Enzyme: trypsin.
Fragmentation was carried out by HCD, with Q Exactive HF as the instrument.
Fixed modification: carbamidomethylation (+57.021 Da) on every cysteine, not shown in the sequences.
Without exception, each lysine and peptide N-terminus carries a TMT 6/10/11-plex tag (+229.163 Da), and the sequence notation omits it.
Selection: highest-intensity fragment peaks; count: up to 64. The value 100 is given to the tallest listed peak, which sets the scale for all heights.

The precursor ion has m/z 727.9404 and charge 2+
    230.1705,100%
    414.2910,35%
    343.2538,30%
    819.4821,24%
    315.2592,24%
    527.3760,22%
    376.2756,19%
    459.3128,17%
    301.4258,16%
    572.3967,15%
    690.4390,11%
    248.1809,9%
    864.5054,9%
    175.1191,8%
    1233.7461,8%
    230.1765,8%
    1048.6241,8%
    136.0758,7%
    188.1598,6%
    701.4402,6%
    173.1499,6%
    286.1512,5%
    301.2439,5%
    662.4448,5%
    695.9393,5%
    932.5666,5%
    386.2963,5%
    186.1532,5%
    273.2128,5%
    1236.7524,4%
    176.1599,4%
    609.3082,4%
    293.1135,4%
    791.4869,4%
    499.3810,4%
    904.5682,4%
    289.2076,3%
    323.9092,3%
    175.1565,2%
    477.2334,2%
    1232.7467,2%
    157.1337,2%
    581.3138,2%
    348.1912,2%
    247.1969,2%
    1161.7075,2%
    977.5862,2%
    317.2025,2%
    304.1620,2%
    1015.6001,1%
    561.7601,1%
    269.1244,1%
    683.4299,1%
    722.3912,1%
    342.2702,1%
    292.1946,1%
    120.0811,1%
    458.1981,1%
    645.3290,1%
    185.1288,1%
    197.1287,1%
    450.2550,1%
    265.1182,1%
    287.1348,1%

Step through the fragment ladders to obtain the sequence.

From precursor m/z 727.9404 and charge 2+, the neutral mass comes to 1453.866 Da.

In the b series, reading runs from the N-terminus and begins at a proton (1.007):
b1 343.2538: +342.2465 = L/I with the terminal +229.16
b2 414.2910: +71.0372 = A
b3 527.3760: +113.0850 = L/I
b4 690.4390: +163.0630 = Y
b5 819.4821: +129.0431 = E
b6 932.5666: +113.0845 = L/I
Final b -> MH+ less water: 504.30 = a gap, perhaps K(+229.16) + M(+15.99)

Reading, N- to C-terminus: LALYEL<504.30> (unresolved stretches are given as masses). Any L could be I.

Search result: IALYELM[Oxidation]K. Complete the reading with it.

504.30 = M[Oxidation]K[TMT6plex] (calculated 504.293)
Peptide mass: 1453.862 Da (calculated).

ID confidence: 99%
Identified fragments: 136.0758 immonium Y, 230.1705 intact tag, 315.2592 a1, 343.2538 b1, 348.1912 internal ALY, 376.2756 y1, 386.2963 a2, 414.2910 b2, 459.3128 y2-64, 477.2334 internal ALYE, 499.3810 a3, 527.3760 b3, 572.3967 y3-64, 662.4448 a4, 690.4390 b4, 695.9393 precursor-64^2, 701.4402 y4-64, 791.4869 a5, 819.4821 b5, 864.5054 y5-64, 904.5682 a6, 932.5666 b6, 977.5862 y6-64, 1015.6001 b7-64, 1048.6241 y7-64